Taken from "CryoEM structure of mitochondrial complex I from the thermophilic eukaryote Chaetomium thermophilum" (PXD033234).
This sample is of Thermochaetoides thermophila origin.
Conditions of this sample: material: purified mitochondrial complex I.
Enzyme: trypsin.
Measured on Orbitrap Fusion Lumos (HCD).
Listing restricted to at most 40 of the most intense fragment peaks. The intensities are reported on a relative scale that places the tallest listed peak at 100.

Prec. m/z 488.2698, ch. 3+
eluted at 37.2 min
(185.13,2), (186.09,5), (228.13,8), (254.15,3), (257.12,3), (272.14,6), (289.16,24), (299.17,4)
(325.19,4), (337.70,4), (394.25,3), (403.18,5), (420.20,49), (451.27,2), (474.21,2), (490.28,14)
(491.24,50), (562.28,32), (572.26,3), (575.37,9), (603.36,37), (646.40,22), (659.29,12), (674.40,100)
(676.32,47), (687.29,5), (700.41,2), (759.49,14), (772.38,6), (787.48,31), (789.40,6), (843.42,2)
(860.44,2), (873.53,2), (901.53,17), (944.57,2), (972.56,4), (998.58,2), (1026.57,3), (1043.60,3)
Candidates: {"RYLGLALNAAMGGR": 0.99}
Error: +0.1 ppm
Share of listed intensity explained: 97%
Bond coverage: 8 of 13
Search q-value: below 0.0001
Protein: methylcrotonoyl-CoA carboxylase (CTHT_0013320, G0S1E6)
Taxon: Chaetomium thermophilum
Labelled peaks: 185.13 int LA, 186.09 int NA, 228.13 int LN, 257.12 int NAA, 272.14 y3-17, 289.16 y3, 299.17 int ALN, 337.70 b6^2, 394.25 b7^2, 403.18 y4-17, 420.20 y4, 451.27 b8^2, 474.21 y5-17, 490.28 b4, 491.24 y5, 562.28 y6, 575.37 a5, 603.36 b5, 646.40 a6, 659.29 y7-17, 674.40 b6, 676.32 y7, 759.49 a7, 772.38 y8-17, 787.48 b7, 789.40 y8, 843.42 y9-17, 860.44 y9, 873.53 a8, 901.53 b8, 944.57 a9, 972.56 b9, 1026.57 b10-17, 1043.60 b10